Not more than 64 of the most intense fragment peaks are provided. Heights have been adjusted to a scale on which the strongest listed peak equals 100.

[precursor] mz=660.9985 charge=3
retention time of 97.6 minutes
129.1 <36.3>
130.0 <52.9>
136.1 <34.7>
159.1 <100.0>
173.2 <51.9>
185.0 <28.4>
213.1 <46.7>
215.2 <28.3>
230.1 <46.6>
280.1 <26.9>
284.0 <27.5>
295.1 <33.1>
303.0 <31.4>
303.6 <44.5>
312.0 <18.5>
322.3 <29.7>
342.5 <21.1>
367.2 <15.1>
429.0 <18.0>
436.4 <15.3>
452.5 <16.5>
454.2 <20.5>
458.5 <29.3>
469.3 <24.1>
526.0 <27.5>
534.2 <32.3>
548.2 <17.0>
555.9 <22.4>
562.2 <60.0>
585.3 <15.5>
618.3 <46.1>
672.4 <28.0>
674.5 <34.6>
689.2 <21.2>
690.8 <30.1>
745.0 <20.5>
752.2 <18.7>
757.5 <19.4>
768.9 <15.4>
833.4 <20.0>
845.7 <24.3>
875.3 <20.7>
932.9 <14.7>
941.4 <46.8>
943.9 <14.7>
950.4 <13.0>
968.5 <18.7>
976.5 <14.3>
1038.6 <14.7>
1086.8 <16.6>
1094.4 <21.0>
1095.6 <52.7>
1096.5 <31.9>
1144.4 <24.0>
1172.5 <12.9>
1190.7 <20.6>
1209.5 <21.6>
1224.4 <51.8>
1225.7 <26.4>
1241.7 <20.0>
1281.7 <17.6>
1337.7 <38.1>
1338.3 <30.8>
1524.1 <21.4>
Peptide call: VGATEWLEGYWASLDRK (99%)
Modifications: none
Theoretical neutral mass: 1979.9741 Da
Precursor mass error: -0.2 ppm
Share of listed intensity explained: 33%
From protein: Transferrin receptor protein 1 (tfr1b, A0AB32TIL0)
Organism: Danio rerio
Measured neutral mass: 1979.974 Da
Order not fixed by the main ion series: G2-A3, T4-W6, S13-D15, R16-K17
What each peak is:
W immonium: 159.1
y9: 1095.6
y10: 1224.4
y16++: 941.4
y5: 618.3
y11: 1337.7
a2 or y1-H2O: 129.1
Y immonium: 136.1
y9 13C: 1096.5
y2: 303.0
y6-NH3: 672.4
y6: 689.2
y7: 875.3
b7: 757.5
y9++: 548.2
y14+++: 585.3
y8: 1038.6

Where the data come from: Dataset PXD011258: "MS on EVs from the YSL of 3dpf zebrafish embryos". The specimen is from Danio rerio. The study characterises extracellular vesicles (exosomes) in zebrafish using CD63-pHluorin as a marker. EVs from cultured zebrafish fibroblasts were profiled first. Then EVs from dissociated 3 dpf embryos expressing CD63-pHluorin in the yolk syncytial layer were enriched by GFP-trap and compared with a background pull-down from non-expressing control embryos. Digested with trypsin. Peptides were fragmented with HCD and the spectra were recorded on LTQ Orbitrap. The fragment scans are low resolution (about ±0.5 m/z).